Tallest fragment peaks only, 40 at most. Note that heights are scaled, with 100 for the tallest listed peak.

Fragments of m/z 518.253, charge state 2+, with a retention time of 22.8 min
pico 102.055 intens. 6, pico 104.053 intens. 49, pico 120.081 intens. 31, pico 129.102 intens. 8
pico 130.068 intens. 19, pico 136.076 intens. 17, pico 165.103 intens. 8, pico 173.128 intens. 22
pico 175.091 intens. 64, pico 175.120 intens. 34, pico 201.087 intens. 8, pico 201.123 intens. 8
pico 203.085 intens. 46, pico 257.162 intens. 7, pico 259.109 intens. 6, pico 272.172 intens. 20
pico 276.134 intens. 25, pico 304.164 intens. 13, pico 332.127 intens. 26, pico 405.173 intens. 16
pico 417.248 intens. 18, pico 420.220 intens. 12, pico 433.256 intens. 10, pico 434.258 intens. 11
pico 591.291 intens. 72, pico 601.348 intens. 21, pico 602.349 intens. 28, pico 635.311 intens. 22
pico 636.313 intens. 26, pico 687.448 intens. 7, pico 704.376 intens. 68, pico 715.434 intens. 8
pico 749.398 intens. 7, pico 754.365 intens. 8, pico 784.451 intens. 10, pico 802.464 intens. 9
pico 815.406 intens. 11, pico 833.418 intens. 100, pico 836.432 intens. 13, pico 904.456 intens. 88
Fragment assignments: 102.055 [imm(E)], 104.053 [imm(M)], 175.091 [a2], 175.120 [y1], 201.087 [internal-AE], 203.085 [b2], 304.164 [y2], 332.127 [b3], 417.248 [y3], 591.291 [y4], 704.376 [y5], 815.406 [y6-H2O], 833.418 [y6], 904.456 [y7]
Assignment: MAELC[Propionamide]IER
Match confidence: 90%
Elemental formula: C42H74N12O14S2 | Theoretical neutral mass: 1034.4889 Da | Matched intensity: 61% | Cleavages seen: 7 of 7 | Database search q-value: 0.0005 | Source protein: Transcription termination factor Rho (rho, B2UQ10) | Species: Akkermansia muciniphila | Order not shown by the fragments: none

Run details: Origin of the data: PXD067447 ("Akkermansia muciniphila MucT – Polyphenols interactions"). Organism: Akkermansia muciniphila ATCC BAA-835. Conditions of this sample: strain: MucT (ATCC BAA-835); material: cells; medium: basal medium; treatment: vehicle control; time: 12 h. Cleavage enzyme: trypsin. Tandem mass spectra were obtained on Orbitrap Exploris 480 by means of HCD fragmentation.